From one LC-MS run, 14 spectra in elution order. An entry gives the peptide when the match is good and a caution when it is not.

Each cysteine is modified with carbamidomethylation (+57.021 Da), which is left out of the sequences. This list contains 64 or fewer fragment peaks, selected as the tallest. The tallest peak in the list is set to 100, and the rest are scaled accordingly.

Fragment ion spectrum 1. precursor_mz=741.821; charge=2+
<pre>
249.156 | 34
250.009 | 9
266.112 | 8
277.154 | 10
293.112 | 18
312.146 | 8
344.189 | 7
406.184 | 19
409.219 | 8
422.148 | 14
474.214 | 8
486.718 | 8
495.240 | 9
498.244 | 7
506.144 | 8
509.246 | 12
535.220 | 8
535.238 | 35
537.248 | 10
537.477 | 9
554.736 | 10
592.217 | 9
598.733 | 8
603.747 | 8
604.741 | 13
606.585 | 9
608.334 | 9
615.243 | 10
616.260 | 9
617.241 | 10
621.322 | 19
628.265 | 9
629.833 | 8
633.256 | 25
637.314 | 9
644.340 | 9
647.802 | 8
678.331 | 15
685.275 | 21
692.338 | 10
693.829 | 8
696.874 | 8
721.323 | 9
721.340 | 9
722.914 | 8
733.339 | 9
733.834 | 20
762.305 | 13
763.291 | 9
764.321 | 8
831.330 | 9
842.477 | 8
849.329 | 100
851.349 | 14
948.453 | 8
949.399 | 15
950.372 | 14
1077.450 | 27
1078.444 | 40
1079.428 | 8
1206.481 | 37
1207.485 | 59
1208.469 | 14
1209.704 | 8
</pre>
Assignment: LYEEVSECENT[Dehydrated]K (confidence 80%) or LYEEVSECE[Dehydrated]NTK (confidence 10%)
Localization is not certain.
Annotated peaks under the best match: a2 249.156 | b2 277.154 | y3 344.189 | b4 535.238 | y10²⁺ 603.747 | y5-H2O 615.243 | y5 633.256 | y11²⁺ 685.275 | b6 721.340 | y6 762.305 | y7-H2O 831.330 | y7 849.329 | y9 1077.450 | y10 1206.481

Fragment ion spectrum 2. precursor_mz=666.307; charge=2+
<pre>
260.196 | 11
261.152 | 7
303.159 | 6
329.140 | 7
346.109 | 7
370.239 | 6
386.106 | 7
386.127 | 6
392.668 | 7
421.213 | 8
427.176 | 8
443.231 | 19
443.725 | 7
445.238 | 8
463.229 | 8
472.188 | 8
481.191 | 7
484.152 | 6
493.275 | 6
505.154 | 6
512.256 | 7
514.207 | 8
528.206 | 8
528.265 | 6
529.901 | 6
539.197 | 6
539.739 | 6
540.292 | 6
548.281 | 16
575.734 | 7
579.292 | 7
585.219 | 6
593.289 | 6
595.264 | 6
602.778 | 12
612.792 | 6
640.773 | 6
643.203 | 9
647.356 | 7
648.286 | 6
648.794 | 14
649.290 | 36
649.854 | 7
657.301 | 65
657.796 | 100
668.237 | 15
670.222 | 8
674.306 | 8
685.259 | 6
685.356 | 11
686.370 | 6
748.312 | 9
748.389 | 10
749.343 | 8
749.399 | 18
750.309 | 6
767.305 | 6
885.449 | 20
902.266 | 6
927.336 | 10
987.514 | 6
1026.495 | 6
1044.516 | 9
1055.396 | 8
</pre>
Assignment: QCGTHTVCQLK (confidence 99%)
Annotated peaks: y2 260.196 | b3 346.109 | y3-H2O 370.239 | b7²⁺ 392.668 | y7²⁺ 443.231 | b9-NH3²⁺ 528.206 | y4 548.281 | y10-H2O²⁺ 593.289 | y5 647.356 | p-H2O²⁺ 657.301 | p-NH3²⁺ 657.796 | b6-NH3 668.237 | b6 685.259 | y6 748.389 | b7-NH3 767.305 | y7 885.449 | b8-NH3 927.336 | y9-NH3 1026.495 | b9-NH3 1055.396

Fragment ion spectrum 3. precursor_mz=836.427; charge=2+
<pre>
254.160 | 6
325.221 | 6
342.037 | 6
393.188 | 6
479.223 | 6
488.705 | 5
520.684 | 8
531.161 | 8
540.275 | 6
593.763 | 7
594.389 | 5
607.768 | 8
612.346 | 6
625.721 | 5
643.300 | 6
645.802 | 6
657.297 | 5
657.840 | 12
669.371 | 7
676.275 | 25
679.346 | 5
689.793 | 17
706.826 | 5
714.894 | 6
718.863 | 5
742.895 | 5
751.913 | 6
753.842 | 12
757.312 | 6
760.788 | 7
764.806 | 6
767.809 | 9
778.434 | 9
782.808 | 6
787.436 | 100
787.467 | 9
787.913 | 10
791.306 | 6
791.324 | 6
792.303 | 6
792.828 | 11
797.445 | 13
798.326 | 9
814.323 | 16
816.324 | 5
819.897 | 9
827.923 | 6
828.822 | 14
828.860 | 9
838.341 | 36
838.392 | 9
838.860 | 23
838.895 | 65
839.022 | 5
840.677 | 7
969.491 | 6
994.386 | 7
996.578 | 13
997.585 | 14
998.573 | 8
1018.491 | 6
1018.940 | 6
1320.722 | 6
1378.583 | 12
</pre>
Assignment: VHSS[Phospho]GKPIPACVVLK (confidence 25%) or VHS[Phospho]SGKPIPACVVLK (confidence 20%)
Localization is not certain.
Annotated peaks under the best match: b4-H3PO4 393.188 | b11²⁺ 607.768 | b12²⁺ 657.297 | b13-H3PO4²⁺ 657.840 | y13-H3PO4²⁺ 669.371 | b6 676.275 | p-H3PO4²⁺ 787.436 | p-NH3²⁺ 827.923 | y9 996.578 | y9 isotope 997.585

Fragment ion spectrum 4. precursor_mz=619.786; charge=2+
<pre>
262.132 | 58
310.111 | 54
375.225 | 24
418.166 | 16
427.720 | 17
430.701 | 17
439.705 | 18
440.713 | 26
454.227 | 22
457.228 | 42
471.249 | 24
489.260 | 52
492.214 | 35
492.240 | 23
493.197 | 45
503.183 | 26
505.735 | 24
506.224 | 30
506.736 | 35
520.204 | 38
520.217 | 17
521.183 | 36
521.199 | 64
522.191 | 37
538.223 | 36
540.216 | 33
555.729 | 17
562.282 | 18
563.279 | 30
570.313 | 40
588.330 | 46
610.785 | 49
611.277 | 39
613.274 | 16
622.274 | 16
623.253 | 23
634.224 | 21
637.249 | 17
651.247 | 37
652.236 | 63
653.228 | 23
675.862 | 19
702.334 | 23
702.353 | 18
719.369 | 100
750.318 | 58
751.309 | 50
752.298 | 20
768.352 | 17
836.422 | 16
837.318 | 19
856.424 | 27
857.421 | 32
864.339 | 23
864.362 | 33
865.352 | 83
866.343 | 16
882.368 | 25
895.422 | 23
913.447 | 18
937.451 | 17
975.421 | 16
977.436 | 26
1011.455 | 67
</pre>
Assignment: DID[Dehydrated]GHMVNLDK (confidence 90%)
Annotated peaks: y2 262.132 | y3 375.225 | y8²⁺ 457.228 | y4-H2O 471.249 | y4 489.260 | a5 492.214 | y9²⁺ 505.735 | b5 520.217 | b10-NH3²⁺ 538.223 | y10²⁺ 562.282 | y5-H2O 570.313 | y5 588.330 | p-H2O²⁺ 610.785 | p-NH3²⁺ 611.277 | a6 623.253 | b6 651.247 | y6-NH3 702.353 | y6 719.369 | b7 750.318 | y7 856.424 | b8 864.362 | y8-H2O 895.422 | y8 913.447 | b9 977.436

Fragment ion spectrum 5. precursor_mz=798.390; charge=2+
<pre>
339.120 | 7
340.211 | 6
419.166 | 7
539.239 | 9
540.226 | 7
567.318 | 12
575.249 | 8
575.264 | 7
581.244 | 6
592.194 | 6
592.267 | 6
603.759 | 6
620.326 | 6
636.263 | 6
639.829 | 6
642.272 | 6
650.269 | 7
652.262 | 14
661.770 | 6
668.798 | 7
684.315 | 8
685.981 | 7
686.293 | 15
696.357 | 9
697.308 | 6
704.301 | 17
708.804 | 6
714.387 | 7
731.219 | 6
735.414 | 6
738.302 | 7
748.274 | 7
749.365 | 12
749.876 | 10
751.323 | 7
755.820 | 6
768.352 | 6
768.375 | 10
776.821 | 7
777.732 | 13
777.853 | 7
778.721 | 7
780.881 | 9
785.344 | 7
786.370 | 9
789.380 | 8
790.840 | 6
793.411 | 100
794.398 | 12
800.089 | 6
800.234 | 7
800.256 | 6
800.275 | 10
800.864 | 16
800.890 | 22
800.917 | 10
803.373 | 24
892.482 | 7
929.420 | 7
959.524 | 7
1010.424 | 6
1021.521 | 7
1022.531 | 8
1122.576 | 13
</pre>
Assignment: VEGSTTEVPEGLQLH (confidence 90%)
Annotated peaks: y5 567.318 | b6 575.264 | b7-H2O 686.293 | y6 696.357 | b7 704.301 | p-H2O²⁺ 789.380 | y7 793.411 | b8 803.373 | y8 892.482 | y9 1021.521 | y9 isotope 1022.531 | y10 1122.576

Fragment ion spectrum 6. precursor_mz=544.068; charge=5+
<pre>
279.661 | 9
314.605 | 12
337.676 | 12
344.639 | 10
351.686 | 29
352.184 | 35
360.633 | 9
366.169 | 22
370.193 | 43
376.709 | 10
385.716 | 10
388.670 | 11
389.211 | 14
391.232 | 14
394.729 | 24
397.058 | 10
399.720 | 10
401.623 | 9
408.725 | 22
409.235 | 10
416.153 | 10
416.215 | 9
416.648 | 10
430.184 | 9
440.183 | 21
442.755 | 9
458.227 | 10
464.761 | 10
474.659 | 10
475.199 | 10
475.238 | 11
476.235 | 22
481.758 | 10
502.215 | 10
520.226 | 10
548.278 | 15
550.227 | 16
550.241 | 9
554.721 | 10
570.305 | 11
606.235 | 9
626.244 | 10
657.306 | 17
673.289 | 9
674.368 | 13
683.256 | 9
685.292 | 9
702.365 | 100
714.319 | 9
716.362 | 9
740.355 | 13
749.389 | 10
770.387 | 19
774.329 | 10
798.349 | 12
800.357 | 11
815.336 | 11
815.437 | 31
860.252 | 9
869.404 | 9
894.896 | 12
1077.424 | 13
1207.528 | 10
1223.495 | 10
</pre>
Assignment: HLHSLNLLSSEGGSHEHDINFLMK at M+1 (confidence 45%) or HLHSLNLLSSEGGSHEHDIN[Deamidated]FLMK (confidence 10%)
The 1 Da shift has two readings: isotope or deamidation.
Annotated peaks under the best match: b6²⁺ 351.686 | b6²⁺ isotope 352.184 | b3-H2O 370.193 | y3 391.232 | b7-NH3²⁺ 399.720 | b8²⁺ 464.761 | b4 475.238 | b5-H2O 570.305 | a6 674.368 | b6 702.365 | y14-H2O²⁺ 798.349 | b7 815.437

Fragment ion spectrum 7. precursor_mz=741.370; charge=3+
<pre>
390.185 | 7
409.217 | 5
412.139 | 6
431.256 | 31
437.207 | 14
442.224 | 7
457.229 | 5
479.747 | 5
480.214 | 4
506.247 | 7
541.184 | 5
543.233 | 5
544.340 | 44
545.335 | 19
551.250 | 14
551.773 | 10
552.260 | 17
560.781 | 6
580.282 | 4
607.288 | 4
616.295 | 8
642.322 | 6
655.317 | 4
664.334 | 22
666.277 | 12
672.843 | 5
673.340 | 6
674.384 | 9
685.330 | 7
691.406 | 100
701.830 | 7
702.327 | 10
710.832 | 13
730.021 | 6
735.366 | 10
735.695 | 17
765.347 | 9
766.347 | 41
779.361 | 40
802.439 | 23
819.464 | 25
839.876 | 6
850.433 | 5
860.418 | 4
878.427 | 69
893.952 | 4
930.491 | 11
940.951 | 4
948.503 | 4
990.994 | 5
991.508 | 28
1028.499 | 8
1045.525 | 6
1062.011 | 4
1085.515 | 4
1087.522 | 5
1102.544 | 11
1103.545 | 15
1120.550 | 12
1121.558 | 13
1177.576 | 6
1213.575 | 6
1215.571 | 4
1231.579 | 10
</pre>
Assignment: none found

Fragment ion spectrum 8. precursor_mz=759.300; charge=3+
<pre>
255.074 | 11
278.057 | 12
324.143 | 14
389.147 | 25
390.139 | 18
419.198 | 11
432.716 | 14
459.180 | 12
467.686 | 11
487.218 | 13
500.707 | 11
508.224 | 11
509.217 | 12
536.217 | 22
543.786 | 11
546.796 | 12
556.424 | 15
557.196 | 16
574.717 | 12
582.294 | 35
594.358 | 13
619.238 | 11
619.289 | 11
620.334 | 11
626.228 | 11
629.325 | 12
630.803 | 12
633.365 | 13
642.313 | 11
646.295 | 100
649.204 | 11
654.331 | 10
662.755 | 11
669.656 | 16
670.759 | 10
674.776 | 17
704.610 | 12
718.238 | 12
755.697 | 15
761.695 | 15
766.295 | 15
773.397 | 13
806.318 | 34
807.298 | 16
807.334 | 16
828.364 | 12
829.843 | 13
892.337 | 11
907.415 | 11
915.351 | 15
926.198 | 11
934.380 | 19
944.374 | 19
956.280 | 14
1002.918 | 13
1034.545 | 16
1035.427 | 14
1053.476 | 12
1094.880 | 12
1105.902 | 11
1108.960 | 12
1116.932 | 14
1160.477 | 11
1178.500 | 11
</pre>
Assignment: DCIFCELTDSTQCPGT[Dehydrated]SM[Oxidation]R (confidence 20%) or DCIFCELTDSTQCPGTS[Dehydrated]M[Oxidation]R (confidence 15%)
Localization is not certain.
Annotated peaks under the best match: b3 389.147 | int(TQC) 390.139 | y8-NH3²⁺ 459.180 | y8²⁺ 467.686 | y9-H2O²⁺ 509.217 | b4 536.217 | y6-CH4SO 582.294 | y11²⁺ 619.238 | y6 646.295 | y7 806.318 | y8 934.380 | y16²⁺ 944.374 | y9 1035.427

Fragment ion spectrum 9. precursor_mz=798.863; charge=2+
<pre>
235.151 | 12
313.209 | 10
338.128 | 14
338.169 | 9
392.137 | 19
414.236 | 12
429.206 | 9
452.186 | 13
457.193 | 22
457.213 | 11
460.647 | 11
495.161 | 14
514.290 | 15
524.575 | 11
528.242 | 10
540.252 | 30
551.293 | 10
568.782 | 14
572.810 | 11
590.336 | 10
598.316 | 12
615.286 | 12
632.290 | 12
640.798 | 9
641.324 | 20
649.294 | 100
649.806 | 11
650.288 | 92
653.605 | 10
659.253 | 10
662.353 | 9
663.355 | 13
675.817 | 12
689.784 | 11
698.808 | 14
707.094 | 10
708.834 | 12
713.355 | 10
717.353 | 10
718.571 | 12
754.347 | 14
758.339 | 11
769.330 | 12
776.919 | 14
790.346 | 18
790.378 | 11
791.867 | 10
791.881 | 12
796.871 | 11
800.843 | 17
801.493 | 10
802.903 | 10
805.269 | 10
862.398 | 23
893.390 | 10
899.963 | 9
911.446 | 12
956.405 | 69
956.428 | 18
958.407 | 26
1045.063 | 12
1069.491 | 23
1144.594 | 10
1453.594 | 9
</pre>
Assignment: ALDPMLDDSVM[Oxidation]FAR (confidence 70%)
Annotated peaks: b5 528.242 | y4 540.252 | b6 641.324 | y11²⁺ 649.294 | y6-CH4SO 662.353 | y13-H2O²⁺ 754.347 | p-NH3²⁺ 790.346 | y8 956.405 | b9 958.407 | y9 1069.491

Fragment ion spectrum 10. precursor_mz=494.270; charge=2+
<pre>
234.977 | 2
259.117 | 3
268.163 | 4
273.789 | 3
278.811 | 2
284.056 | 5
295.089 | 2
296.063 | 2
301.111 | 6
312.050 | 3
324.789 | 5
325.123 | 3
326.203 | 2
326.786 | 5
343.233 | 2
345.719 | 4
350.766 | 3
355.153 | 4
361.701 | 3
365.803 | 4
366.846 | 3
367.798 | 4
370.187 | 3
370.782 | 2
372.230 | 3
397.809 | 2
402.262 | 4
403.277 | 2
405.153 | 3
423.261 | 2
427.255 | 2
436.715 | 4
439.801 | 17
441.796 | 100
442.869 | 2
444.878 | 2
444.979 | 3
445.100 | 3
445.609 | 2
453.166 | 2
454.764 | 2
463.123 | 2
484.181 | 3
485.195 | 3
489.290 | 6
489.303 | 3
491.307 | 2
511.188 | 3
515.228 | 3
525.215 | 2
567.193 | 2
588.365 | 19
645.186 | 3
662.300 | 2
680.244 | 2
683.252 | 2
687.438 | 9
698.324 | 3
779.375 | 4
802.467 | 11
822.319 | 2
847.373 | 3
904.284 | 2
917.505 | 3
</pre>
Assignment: ANDVVSLAAK (confidence 70%)
Annotated peaks: b3 301.111 | y5 489.303 | y6 588.365 | y7 687.438 | y8 802.467

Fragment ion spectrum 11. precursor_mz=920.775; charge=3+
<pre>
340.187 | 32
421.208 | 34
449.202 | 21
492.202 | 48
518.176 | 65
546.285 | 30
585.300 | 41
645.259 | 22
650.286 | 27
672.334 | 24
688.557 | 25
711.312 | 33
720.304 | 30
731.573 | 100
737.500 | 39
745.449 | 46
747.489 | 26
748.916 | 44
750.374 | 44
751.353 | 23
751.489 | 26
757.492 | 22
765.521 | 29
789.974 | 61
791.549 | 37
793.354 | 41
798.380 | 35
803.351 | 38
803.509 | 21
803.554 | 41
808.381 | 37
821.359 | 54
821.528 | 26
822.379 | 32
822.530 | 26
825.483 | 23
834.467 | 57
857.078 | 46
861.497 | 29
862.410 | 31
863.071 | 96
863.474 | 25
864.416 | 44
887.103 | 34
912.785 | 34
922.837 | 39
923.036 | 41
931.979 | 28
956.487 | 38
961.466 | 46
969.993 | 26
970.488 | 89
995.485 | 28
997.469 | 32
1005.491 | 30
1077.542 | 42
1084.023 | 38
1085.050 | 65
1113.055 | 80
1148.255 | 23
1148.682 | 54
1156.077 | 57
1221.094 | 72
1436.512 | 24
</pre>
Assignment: TAFESGDLPQAASHLQ[Deamidated]ELLASTESTR (confidence 35%) or TAFESGDLPQ[Deamidated]AASHLQELLASTESTR (confidence 15%)
Localization is not certain.
Annotated peaks under the best match: a4 421.208 | b4 449.202 | y7 751.353 | b8-H2O 803.351 | b8 821.359 | y25³⁺ 887.103 | y18²⁺ 970.488 | b19²⁺ 1005.491 | y21²⁺ 1113.055 | y23²⁺ 1221.094

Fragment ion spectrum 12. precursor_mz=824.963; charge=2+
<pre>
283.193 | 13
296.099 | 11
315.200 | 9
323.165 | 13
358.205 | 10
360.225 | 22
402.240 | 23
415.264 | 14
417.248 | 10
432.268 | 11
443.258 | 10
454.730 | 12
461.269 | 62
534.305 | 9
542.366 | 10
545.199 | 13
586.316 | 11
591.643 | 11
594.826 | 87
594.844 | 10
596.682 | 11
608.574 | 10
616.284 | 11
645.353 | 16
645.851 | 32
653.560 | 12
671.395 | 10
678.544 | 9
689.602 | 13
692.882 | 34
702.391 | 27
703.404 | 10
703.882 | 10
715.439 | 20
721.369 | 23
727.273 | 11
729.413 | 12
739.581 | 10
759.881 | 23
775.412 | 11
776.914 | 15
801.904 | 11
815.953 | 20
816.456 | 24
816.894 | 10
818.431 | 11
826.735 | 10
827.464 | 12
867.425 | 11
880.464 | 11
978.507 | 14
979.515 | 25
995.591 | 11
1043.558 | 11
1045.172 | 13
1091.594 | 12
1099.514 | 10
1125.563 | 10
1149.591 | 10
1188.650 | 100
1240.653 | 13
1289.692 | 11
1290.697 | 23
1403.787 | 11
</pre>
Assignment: FVLTPLGSLSWTTVK (confidence 85%)
Annotated peaks: b3 360.225 | b4-H2O 443.258 | b4 461.269 | y11-NH3²⁺ 586.316 | y11²⁺ 594.826 | y12²⁺ 645.353 | b6 671.395 | y13-H2O²⁺ 692.882 | y6 721.369 | p-H2O²⁺ 815.953 | p-NH3²⁺ 816.456 | y9 978.507 | y10 1091.594 | y11 1188.650 | y12 1289.692

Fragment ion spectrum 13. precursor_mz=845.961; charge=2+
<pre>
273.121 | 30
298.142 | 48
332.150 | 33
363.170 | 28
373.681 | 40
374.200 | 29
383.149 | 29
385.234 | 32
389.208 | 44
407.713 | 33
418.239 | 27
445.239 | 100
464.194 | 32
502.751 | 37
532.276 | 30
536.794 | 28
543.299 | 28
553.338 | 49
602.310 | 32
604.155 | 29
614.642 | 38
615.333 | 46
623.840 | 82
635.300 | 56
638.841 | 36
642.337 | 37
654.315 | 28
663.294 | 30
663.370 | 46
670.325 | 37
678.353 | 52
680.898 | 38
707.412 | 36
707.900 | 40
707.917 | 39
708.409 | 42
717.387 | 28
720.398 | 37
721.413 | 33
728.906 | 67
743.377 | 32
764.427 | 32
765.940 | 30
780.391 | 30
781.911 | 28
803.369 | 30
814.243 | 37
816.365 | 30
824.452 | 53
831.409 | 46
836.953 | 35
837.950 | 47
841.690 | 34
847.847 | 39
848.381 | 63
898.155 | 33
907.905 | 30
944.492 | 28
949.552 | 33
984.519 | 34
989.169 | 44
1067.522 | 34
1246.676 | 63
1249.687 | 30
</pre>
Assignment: YAPLPEAPWIHK[Carbamyl]LL (confidence 40%)
Annotated peaks: b3 332.150 | b4 445.239 | y4 553.338 | y10-NH3²⁺ 615.333 | y10²⁺ 623.840 | y12-NH3²⁺ 720.398 | y12²⁺ 728.906 | y13²⁺ 764.427 | p-H2O²⁺ 836.953 | y7 949.552 | y10 1246.676

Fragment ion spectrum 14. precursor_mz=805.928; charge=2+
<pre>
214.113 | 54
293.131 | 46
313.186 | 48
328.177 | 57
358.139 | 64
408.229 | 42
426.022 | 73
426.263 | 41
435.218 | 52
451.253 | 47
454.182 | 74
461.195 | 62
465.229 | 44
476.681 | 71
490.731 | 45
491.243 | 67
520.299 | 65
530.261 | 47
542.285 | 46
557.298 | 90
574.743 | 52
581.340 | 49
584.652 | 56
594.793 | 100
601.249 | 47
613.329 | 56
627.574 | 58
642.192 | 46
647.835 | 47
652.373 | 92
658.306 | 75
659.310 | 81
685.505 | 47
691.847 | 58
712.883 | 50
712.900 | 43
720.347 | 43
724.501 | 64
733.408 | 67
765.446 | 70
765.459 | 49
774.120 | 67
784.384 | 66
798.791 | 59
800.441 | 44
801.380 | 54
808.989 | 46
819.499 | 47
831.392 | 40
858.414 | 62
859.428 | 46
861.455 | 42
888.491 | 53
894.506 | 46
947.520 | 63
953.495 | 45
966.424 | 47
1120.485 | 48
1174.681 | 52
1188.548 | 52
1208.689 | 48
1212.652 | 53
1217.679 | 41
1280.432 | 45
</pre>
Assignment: TSPDAFVQIALQLAH (confidence 60%)
Annotated peaks: y5 581.340 | y6 652.373 | y7 765.459

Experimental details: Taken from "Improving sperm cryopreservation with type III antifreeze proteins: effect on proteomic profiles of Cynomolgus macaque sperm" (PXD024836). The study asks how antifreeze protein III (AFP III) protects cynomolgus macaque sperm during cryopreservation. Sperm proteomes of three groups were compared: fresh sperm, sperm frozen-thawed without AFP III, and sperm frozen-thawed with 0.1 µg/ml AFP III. Protease used: trypsin. Measured on timsTOF Pro.